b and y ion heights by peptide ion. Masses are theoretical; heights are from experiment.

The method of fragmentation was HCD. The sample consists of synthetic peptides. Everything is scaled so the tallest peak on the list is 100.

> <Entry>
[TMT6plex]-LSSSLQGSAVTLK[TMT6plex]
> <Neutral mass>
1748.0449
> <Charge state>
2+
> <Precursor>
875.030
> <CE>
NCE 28
        m/z  height (%)  Annotation
===================================
    343.254          77          b1
    376.276         100          y1
    430.286          29          b2
    489.360          39          y2
    517.318          27          b3
    590.407          77          y3
    604.350          28          b4
    689.476          36          y4
    717.434          66          b5
    760.513          24          y5
    845.493          83          b6
    847.545          23          y6
    902.514          19          b7
    904.567          85          y7
    989.547          22          b8
   1032.625          50          y8
   1060.584          39          b9
   1145.709          16          y9
   1159.652          64         b10
   1232.741          21         y10
   1260.700          25         b11
   1319.773          24         y11
   1373.784          25         b12
   1406.805          47         y12

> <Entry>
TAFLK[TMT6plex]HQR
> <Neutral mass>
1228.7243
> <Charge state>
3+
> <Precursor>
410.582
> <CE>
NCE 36
        m/z  height (%)  Annotation
===================================
    173.092          35          b2
    175.119          70          y1
    220.622          13        y3++
    303.178          18          y2
    320.160           7          b3
    399.251          66        y4++
    440.236          38          y3
    455.793          75        y5++
    529.327         100        y6++
    564.846          37        y7++

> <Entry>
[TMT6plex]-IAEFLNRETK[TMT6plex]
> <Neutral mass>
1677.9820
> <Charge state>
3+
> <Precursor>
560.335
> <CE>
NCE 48
        m/z  height (%)  Annotation
===================================
    343.254          45          b1
    376.276          38          y1
    381.737           3        y4++
    414.291          44          b2
    438.759           4        y5++
    477.323          36          y2
    495.301           2        y6++
    537.319           2        b7++
    543.334         100          b3
    568.835           8        y7++
    606.366          21          y3
    633.356           2        y8++
    668.875           6        y9++
    690.402          40          b4
    803.486           7          b5
    917.529           4          b6
   1336.742           1          y9